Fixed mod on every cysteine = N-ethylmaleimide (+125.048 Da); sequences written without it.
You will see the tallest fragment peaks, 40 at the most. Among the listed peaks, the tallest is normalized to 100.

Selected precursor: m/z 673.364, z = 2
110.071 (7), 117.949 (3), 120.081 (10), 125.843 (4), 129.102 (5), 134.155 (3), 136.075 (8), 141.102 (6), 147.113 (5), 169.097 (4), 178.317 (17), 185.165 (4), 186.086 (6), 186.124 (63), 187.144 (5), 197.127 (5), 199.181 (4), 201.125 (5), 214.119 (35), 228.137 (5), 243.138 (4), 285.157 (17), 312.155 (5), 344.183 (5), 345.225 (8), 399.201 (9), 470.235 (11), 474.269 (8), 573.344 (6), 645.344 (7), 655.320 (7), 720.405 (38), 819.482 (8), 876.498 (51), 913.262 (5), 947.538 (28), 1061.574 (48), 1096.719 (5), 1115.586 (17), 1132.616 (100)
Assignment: NVANAGVFVELGR
Conf.: 0.99
PTMs: none; Molecular formula: C59H96N18O18; Calculated monoisotopic mass: 1344.7150 Da; Neutral mass: 1344.713 Da; Order not fixed by the main ion series: N1-V2, L11-R13
Ions assigned: y3 at 345.225 | y4 at 474.269 | y5 at 573.344 | y6 at 720.405 | y7 at 819.482 | y8 at 876.498 | y9 at 947.538 | y10 at 1061.574 | y11 at 1132.616 | b2 at 214.119 | b3 at 285.157 | b4 at 399.201 | b5 at 470.235 | y11-NH3 at 1115.586 | a2 at 186.124 | internal-AGV at 228.137 | immonium F at 120.081

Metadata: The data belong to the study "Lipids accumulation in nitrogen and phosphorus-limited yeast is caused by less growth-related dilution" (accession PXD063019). Species listed for the study: Yarrowia lipolytica and Rhodotorula toruloides. Cleavage enzyme: trypsin. Spectra were acquired by HCD fragmentation.